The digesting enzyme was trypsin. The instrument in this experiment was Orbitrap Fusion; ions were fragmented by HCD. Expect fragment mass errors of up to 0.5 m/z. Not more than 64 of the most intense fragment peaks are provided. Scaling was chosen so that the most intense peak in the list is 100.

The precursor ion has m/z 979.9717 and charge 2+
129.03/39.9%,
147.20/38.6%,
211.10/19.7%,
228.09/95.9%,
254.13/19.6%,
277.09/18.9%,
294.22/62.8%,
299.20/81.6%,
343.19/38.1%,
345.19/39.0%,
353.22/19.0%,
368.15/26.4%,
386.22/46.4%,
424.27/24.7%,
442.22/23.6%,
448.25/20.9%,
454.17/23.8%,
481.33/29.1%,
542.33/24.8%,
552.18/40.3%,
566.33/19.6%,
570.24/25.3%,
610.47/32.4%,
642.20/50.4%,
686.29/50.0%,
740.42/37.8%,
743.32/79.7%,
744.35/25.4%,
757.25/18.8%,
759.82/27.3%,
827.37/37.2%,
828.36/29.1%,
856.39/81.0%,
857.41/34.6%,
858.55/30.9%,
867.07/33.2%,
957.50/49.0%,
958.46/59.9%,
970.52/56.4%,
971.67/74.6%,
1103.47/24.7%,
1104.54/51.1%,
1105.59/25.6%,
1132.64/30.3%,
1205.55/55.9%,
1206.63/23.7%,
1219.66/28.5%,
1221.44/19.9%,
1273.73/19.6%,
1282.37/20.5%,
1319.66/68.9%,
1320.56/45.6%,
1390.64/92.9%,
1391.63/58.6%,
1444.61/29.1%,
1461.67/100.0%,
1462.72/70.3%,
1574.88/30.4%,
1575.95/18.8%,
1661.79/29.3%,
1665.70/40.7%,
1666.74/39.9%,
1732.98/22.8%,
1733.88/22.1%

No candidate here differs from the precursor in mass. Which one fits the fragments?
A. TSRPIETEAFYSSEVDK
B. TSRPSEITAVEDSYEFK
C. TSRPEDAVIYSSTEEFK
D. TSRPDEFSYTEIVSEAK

C (TSRPEDAVIYSSTEEFK). The b and y ion matches total 7 for A, 6 for B, 18 for C and 7 for D.

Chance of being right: 99%
Fragment assignments:
129.03 y1-H2O
147.20 y1
277.09 y2-NH3
294.22 y2
345.19 b3
424.27 b4-H2O
442.22 b4
552.18 y4
610.47 b11++
686.29 b6
740.42 y6
757.25 b7
759.82 y13++ or b14-H2O++
827.37 y7
856.39 b8
857.41 b8 isotope
1103.47 y9
1132.64 b10
1219.66 b11
1273.73 y11
1390.64 b13-NH3
1391.63 b13-NH3 isotope
1665.70 b15
1666.74 b15 isotope